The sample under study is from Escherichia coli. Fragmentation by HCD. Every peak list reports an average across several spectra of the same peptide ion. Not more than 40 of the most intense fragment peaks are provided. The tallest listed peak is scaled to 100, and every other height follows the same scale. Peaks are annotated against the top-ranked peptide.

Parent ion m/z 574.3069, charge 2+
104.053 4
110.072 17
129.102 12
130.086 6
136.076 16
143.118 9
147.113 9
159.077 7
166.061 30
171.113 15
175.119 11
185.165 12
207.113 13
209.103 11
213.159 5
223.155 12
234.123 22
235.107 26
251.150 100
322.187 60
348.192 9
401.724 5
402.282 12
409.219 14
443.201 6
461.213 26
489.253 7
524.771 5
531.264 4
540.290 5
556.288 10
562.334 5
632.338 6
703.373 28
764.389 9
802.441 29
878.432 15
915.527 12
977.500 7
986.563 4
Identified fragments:
143.118  a2
171.113  b2
175.119  y1
489.253  y9 2+
524.771  y10 2+
562.334  y5
764.389  y7
878.432  y8
977.500  y9
Assignment: VAVNSDASTKR [90%]
Formula: C46H82N16O18
Calculated monoisotopic mass: 1146.5993 Da
Explained intensity: 13%
Bonds covered: 6 of 10
Taxon: Escherichia coli
Order taken from the database: S5-D6, A7-K10